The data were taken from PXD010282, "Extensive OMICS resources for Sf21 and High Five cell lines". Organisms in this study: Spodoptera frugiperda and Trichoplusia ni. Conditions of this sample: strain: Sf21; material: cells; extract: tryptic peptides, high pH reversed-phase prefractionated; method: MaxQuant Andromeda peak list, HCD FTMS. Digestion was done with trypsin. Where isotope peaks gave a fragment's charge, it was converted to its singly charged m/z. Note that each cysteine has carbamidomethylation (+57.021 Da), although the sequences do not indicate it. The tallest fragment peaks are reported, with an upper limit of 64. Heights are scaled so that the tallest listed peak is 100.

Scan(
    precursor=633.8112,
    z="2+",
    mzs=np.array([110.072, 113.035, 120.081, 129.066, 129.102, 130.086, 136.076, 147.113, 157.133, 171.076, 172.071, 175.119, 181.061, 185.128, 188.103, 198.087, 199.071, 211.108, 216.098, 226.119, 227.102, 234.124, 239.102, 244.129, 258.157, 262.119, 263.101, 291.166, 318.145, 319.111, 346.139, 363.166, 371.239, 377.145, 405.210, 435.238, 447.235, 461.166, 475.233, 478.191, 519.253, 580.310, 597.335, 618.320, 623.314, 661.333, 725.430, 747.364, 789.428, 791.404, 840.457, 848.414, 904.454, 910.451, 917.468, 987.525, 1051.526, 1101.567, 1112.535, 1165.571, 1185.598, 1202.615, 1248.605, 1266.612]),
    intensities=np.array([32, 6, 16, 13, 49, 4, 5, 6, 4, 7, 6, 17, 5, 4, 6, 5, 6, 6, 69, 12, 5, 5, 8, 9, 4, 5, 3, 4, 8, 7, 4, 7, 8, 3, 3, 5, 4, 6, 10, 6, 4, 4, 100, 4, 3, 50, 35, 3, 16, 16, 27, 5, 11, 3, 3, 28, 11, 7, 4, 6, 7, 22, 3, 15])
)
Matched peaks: 175.119 (y1); 435.238 (y3); 661.333 (y5); 789.428 (y6); 904.454 (y7); 1051.526 (y8); 1165.571 (y9); 216.098 (b2); 363.166 (b3); 478.191 (b4); 258.157 (y2-CH4SO); 371.239 (y3-CH4SO); 597.335 (y5-CH4SO); 725.430 (y6-CH4SO); 840.457 (y7-CH4SO); 987.525 (y8-CH4SO); 1101.567 (y9-CH4SO); 198.087 (b2-H2O); 199.071 (b2-NH3); 346.139 (b3-NH3); 461.166 (b4-NH3); 188.103 (a2); 1266.612 (p); 377.145 (NFD internal); 120.081 (immonium F)
Possible peptides:
1) TNFDKPEIM[+15.9949]R	near certain, 99%
Mods: oxidation on M9; Calculated mass: 1265.6074 Da; Mass error: +0.3 ppm; Intensity explained: 60%; Bond coverage: 7 of 9; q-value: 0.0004; Observed mass: 1265.608 Da